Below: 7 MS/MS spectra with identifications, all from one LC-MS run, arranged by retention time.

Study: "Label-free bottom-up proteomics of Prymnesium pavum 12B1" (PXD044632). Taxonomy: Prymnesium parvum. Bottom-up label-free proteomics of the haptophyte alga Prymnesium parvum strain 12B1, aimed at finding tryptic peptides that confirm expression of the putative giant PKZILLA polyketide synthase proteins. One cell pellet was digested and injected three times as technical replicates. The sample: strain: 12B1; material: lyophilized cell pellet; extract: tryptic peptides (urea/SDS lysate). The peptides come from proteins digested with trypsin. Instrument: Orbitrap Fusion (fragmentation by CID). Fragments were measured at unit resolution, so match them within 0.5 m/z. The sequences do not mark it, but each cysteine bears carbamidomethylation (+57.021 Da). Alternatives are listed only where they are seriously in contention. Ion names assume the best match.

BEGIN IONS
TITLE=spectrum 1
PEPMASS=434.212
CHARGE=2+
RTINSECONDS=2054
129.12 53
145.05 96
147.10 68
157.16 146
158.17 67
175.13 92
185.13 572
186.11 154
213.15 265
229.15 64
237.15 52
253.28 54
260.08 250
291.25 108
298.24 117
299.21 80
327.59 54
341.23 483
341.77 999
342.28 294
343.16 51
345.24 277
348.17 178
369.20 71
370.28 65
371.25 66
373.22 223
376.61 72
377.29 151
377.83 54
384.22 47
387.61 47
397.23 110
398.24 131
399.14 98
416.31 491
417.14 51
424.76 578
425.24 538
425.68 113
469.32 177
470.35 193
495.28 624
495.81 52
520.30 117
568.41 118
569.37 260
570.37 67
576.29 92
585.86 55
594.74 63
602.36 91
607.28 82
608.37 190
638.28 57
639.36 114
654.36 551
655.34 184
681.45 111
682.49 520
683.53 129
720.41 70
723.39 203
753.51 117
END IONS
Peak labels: y1 147.10 | y3 348.17 | y4 495.28 | y5 608.37 | y6 723.39 | b2 145.05 | b3 260.08 | b4 373.22 | b5 520.30 | b6 607.28 | y1-H2O 129.12 | a4 345.24 | prec-H2O++ 424.76
Sequence: SGDIFSNK - 99%
From protein: Vacuolar protein sorting-associated protein 45 (AB1Y20_012903, A0AB34IJQ6) | Organism: Prymnesium parvum | Stretches of unproven order: S1-G2

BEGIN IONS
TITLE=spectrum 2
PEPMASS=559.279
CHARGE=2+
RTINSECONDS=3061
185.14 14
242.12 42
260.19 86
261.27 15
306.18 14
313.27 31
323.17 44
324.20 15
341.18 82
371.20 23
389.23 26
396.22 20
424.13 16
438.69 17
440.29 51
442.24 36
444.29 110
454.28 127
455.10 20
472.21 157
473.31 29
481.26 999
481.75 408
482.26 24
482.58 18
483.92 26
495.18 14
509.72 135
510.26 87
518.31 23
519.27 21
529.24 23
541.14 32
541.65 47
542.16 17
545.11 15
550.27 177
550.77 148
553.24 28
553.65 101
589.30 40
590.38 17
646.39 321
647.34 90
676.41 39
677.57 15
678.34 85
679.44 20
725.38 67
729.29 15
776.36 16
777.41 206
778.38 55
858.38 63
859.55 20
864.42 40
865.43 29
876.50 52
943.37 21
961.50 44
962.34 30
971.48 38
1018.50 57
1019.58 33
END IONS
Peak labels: y2 260.19 | y3 389.23 | y4 518.31 | y5 589.30 | y6 646.39 | y7 777.41 | y8 864.42 | y9 961.50 | y9++ 481.26 | y10 1018.50 | y10++ 509.72 | b4 341.18 | b5 472.21 | b6 529.24 | b8 729.29 | b9 858.38 | b10 971.48 | y2-H2O 242.12 | y3-H2O 371.20 | b4-H2O 323.17 | b5-H2O 454.28 | a4 313.27 | a5 444.29 | prec-H2O++ 550.27 | b5-H2O 13C 455.10 | b5 13C 473.31 | y5 13C 590.38 | y6 13C 647.34 | y7 13C 778.38 | b9 13C 859.55 | y9 13C 962.34 | y10 13C 1019.58
Sequence: VGPSMGAEELK - 99%
From protein: Phospho-2-dehydro-3-deoxyheptonate aldolase (AB1Y20_015825, A0AB34K1K0) | Organism: Prymnesium parvum | Stretches of unproven order: none

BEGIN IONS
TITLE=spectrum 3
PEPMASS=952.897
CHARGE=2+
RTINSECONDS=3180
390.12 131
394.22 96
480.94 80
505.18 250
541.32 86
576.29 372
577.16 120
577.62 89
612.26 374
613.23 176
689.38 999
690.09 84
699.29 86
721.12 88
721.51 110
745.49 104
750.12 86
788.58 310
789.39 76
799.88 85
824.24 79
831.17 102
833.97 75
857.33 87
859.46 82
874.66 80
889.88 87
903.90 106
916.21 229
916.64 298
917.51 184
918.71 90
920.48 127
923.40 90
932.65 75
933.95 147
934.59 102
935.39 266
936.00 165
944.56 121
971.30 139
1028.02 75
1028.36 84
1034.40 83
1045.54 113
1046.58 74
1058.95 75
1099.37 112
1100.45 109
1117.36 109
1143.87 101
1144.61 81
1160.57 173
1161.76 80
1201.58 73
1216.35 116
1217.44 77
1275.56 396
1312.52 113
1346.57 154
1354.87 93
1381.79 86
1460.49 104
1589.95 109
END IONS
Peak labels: y4 390.12 | y5 505.18 | y6 576.29 | y7 689.38 | y8 788.58 | y9 859.46 | y11 1045.54 | y12 1160.57 | y13 1275.56 | y14 1346.57 | b11 1117.36 | b12 1216.35 | b6-H2O 612.26 | b9-H2O 971.30 | b10-H2O 1028.36 | b11-H2O 1099.37 | b13-NH3 1312.52 | y6 13C 577.16 | y8 13C 789.39 | y11 13C 1046.58 | y12 13C 1161.76 | b12 13C 1217.44
Sequence: EGEENADDEGAVLADGGEK - 99%
From protein: La-related protein 7 (AB1Y20_004022, A0AB34J6Y4) | Organism: Prymnesium parvum | Stretches of unproven order: E1-N5, E9-G10, G16-K19

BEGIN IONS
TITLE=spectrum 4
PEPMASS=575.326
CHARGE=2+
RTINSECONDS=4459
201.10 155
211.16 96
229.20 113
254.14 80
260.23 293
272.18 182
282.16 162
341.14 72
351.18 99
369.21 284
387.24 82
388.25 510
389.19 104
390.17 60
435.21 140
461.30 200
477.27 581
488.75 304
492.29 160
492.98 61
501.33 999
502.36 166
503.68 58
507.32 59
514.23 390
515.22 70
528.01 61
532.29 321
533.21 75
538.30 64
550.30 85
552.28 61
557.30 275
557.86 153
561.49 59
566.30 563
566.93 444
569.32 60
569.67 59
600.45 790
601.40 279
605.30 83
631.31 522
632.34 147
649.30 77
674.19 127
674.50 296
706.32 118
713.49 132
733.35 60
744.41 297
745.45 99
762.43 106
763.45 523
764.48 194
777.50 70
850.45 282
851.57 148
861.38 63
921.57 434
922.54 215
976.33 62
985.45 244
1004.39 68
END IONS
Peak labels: y2 260.23 | y3 388.25 | y4 501.33 | y5 600.45 | y6 763.45 | y7 850.45 | y8 921.57 | y8++ 461.30 | b2 229.20 | b4 387.24 | b5 550.30 | b6 649.30 | b7 762.43 | b2-H2O 211.16 | b3-H2O 282.16 | b4-H2O 369.21 | b5-H2O 532.29 | b6-H2O 631.31 | b7-H2O 744.41 | b9-H2O 985.45 | a2 201.10 | a3 272.18 | prec-H2O++ 566.30 | y3 13C 389.19 | y4 13C 502.36 | b5-H2O 13C 533.21 | y5 13C 601.40 | b6-H2O 13C 632.34 | b7-H2O 13C 745.45 | y6 13C 764.48 | y7 13C 851.57 | y8 13C 922.54
Sequence: EVASYVIQIK - 99%
From protein: CSC1/OSCA1-like cytosolic domain-containing protein (AB1Y20_003028, A0AB34JCF5) | Organism: Prymnesium parvum | Stretches of unproven order: E1-V2, I9-K10

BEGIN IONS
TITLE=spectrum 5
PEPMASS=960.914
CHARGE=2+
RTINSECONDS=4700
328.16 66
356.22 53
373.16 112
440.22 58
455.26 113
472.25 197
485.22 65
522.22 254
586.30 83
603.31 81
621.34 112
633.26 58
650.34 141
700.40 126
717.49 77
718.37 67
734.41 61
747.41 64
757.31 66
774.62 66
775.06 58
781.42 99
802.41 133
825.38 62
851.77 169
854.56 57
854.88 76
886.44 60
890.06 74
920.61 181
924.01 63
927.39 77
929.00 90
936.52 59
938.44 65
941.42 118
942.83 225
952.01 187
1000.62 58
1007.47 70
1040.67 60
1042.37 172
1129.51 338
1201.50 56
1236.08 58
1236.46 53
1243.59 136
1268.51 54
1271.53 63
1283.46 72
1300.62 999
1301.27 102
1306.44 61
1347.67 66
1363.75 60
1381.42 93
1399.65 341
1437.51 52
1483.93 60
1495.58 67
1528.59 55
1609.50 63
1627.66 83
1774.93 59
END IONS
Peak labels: y5 650.34 | y6 781.42 | y7 941.42 | y8 1042.37 | y9 1129.51 | y10 1243.59 | y11 1300.62 | y12 1399.65 | y12++ 700.40 | y14++ 802.41 | y15++ 851.77 | b6 621.34 | b12 1271.53 | b14 1528.59 | b15 1627.66 | y5-NH3 633.26 | y11-NH3 1283.46 | y16-H2O++ 886.44 | b6-H2O 603.31 | y4 or b5 522.22 | prec-H2O++ 952.01
Sequence: MSVGFVGNSTCMQEVM[+15.9949]K - 99%
From protein: Tubulin beta chain (AB1Y20_017921, A0AB34JNV9) | Organism: Prymnesium parvum | Stretches of unproven order: M1-S2, G4-F5, Q13-E14, M16-K17

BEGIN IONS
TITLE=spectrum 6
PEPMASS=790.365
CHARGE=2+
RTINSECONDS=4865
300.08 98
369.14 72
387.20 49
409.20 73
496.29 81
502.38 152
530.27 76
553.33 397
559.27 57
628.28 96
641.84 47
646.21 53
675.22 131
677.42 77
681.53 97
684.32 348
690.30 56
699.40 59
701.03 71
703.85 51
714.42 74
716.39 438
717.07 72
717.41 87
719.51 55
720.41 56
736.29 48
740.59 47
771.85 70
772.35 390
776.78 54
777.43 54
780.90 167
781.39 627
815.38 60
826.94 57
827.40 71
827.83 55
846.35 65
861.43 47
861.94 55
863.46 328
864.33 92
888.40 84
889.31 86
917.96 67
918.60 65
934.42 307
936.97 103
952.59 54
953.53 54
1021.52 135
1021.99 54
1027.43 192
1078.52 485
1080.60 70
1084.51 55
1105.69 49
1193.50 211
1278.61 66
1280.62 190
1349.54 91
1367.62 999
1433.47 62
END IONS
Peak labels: y3 409.20 | y4 496.29 | y5 553.33 | y6 716.39 | y7 863.46 | y8 934.42 | y9 1021.52 | y10 1078.52 | y11 1193.50 | y12 1280.62 | y13 1367.62 | y13++ 684.32 | b3 300.08 | b4 387.20 | b5 502.38 | b6 559.27 | b7 646.21 | b8 717.41 | b10 1027.43 | b11 1084.51 | y13-H2O 1349.54 | b7-H2O 628.28 | prec-H2O++ 781.39 | y7 13C 864.33
Sequence: VISSDGSAFYGSFDK - 99%
From protein: Adenylate kinase (AB1Y20_001251, A0AB34KAV7) | Organism: Prymnesium parvum | Stretches of unproven order: V1-I2, F13-K15

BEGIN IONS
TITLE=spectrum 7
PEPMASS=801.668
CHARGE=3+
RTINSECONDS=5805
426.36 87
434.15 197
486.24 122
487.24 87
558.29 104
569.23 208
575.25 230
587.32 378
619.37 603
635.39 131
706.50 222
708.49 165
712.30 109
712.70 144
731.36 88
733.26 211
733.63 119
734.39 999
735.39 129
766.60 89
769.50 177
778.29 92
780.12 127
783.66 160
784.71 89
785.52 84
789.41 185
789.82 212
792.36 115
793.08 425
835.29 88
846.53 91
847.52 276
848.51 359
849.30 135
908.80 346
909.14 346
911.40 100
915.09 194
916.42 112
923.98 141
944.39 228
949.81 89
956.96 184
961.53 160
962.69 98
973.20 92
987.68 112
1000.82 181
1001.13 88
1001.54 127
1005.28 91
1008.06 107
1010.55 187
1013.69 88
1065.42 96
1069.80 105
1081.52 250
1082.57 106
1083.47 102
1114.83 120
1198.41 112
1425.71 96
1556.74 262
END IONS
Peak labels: y3 434.15 | y5 619.37 | y6 734.39 | y7 847.52 | y8 1010.55 | y15++ 908.80 | b5 587.32 | b13 1556.74 | b18++ 1065.42 | y6 13C 735.39
Sequence: LAWSEPDTSDMCYIDGQCVR - 90%
From protein: Uncharacterized protein (AB1Y20_018509, A0AB34JRM8) | Organism: Prymnesium parvum | Stretches of unproven order: L1-E5, P6-C12, G16-Q17, V19-R20